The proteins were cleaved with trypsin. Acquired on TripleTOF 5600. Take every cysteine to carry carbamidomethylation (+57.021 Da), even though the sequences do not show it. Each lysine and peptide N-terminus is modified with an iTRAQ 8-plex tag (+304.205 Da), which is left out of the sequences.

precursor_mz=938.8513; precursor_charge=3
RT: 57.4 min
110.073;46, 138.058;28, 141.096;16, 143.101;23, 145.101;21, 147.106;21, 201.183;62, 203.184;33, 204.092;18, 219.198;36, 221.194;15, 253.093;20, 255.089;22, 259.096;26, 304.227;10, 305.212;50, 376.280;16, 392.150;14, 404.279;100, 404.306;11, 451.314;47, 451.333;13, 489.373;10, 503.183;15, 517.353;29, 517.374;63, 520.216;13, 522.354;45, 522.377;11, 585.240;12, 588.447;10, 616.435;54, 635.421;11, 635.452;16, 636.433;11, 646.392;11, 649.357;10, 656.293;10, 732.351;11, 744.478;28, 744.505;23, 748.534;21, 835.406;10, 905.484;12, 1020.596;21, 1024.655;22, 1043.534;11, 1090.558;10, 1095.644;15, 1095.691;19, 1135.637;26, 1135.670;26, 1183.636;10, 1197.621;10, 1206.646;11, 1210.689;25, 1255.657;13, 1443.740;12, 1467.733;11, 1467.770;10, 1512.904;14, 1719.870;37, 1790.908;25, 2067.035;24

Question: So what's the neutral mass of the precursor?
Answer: Take the m/z, subtract 1.00728, multiply what remains by 3, and you get 2813.532 Da.

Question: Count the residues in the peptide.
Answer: 19 residues long.

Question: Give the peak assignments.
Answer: 451.314 y1 +K, 522.354 y2 +A, 635.452 y3 +L, 748.534 y4 +L, 1095.691 y7 +AFE, 1210.689 y8 +N(deam), 404.279 b1 +V, 517.374 b2 +L, 616.435 b3 +V, 744.505 b4 +Q, 1020.596 b6 +FE, 1135.637 b7 +D, 1467.770 b10 +FAN, 1719.870 b12 +HN(deam), 1790.908 b13 +A, 2067.035 b15 +FE, 1090.558 b16++ +L, 1197.621 y18-NH3++, 376.280 a1, 489.373 a2, 588.447 a3, 253.093 internal HN(deam), 110.073 Imm-H, 305.212 intact tag

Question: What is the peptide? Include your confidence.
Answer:
* VLVQFEDFANHN(deam)AFELLAK: 0.98

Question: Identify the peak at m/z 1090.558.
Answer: The signal at m/z 1090.558 corresponds to b16++, namely the first 16 residues (VLVQFEDFANHNAFEL), charge 2+.

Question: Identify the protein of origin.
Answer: Malic enzyme (Ahy_A03g014492, A0A445DXU4), residues 315 to 333; it is shared, with other genes numbering 2.

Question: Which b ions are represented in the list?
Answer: b1, b2, b3, b4, b6, b7, b10, b12, b13, b15 and b16.